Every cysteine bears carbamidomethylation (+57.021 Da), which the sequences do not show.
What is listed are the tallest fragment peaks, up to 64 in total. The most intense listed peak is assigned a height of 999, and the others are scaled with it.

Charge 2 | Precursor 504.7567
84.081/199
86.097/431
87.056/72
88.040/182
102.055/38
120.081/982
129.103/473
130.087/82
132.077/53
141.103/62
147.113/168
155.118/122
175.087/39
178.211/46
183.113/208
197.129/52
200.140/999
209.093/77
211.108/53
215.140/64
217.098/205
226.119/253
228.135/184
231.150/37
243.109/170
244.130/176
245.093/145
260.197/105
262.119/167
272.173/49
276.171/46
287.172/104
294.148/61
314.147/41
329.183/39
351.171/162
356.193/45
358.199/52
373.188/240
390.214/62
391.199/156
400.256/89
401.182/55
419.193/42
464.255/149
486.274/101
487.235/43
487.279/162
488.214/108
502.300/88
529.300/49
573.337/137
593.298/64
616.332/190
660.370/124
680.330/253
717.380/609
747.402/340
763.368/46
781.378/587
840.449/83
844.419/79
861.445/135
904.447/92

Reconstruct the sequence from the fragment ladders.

The precursor ion (m/z 504.7567, charge 2+) has a neutral mass of 1007.499 Da.

The y ladder begins at 19.018 (water plus a proton) and is read from the C-terminus:
y1 147.113: +128.095 = K
y2 294.148: +147.035 = M(+15.99)
y3 351.171: +57.023 = G
y4 464.255: +113.084 = L/I
y5 593.298: +129.043 = E
y6 680.330: +87.032 = S
y7 781.378: +101.048 = T
From the last y ion up to MH+: 227.13 = a mass that would fit A + R, or L/I + N, or Q + V

Stepping through the b ions from the N-terminus, beginning from a proton (1.007):
b2 228.135: +227.128 = a mass that would fit A + R, or L/I + N, or Q + V
b3 329.183: +101.048 = T

These steps get as far as [227.128]TSELGM(+15.99)K, leaving the gaps open. L stands for leucine or isoleucine, which have the same mass.

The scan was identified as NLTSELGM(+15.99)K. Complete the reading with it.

- NL: calculated 227.127, observed 227.128
The peptide's calculated mass is 1007.496 Da.

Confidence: 99%
Explained peaks: 147.113 (y1), 294.148 (y2), 351.171 (y3), 464.255 (y4), 593.298 (y5), 680.330 (y6), 781.378 (y7), 228.135 (b2), 329.183 (b3), 129.103 (y1-18), 130.087 (y1-17), 287.172 (y3-64), 400.256 (y4-64), 529.300 (y5-64), 616.332 (y6-64), 717.380 (y7-64), 763.368 (y7-18), 211.108 (b2-17), 87.056 (a1), 200.140 (a2), 84.081 (imm K-17), 86.097 (imm L/I), 102.055 (imm E)